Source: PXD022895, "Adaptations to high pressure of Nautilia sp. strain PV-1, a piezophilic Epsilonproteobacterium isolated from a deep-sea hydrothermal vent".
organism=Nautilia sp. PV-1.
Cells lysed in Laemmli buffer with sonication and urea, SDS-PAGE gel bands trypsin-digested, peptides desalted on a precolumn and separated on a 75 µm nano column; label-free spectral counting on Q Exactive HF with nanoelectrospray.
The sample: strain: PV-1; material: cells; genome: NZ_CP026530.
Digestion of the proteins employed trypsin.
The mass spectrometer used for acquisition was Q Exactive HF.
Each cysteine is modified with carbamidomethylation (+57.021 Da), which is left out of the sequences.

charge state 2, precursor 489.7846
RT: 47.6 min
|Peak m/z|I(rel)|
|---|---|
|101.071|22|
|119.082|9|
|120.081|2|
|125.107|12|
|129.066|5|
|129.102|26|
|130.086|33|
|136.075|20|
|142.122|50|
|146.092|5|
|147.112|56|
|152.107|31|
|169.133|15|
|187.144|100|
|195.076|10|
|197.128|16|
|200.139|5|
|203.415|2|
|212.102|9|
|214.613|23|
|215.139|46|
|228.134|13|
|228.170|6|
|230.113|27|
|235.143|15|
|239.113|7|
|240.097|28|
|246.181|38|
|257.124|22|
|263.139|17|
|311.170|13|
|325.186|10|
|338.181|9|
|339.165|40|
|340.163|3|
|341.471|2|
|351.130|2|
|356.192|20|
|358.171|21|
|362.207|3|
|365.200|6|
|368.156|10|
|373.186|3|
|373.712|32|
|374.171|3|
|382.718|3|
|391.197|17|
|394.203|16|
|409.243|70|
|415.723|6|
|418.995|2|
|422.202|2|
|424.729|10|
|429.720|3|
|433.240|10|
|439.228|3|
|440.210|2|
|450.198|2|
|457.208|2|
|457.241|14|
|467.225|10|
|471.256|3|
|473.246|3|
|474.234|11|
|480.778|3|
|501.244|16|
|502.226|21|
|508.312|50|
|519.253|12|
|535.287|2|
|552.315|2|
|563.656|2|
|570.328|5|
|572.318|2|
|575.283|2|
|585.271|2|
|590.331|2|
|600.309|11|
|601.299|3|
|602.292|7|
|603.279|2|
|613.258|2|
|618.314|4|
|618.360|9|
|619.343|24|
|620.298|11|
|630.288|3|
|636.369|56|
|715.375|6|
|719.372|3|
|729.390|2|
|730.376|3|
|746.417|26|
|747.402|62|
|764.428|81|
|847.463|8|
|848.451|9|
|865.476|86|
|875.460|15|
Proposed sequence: LTQQVYVK
Confidence in the match: 99%
Chemical formula: C45H75N11O13; Theoretical neutral mass: 977.5546 Da; Mass error: +0.1 ppm; Matched intensity: 67%; Bonds covered: 7 of 7; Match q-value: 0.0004; Precursor neutral mass: 977.555 Da
Ions assigned: 187.144 [a2] | 865.476 [y7] | 764.428 [y6] | 409.243 [y3] | 747.402 [y6-NH3] | 147.112 [y1] | 636.369 [y5] | 508.312 [y4] | 215.139 [b2] | 246.181 [y2] | 130.086 [y1-NH3] | 230.113 [internal-TQ] | 129.102 [y1-H2O] | 619.343 [y5-NH3] | 101.071 [imm(Q)] | 257.124 [internal-QQ] | 358.171 [internal-TQQ] | 136.075 [imm(Y)] | 356.192 [internal-QQV] | 391.197 [internal-QVY] | 263.139 [internal-VY] | 197.128 [b2-H2O] | 235.143 [internal-VY-CO] | 457.241 [internal-TQQV] | 228.134 [internal-QV] | 519.253 [internal-QQVY] | 433.240 [y7^2] | 424.729 [y7-NH3^2] | 325.186 [b3-H2O] | 848.451 [y7-NH3] | 212.102 [internal-TQ-H2O] | 847.463 [y7-H2O] | 715.375 [b6-H2O] | 228.170 [y2-H2O] | 200.139 [internal-QV-CO] | 570.328 [b5] | 382.718 [y6^2] | 340.163 [internal-TQQ-H2O] | 480.778 [p-H2O^2] | 471.256 [b4] | 362.207 [internal-VYV] | 552.315 [b5-H2O]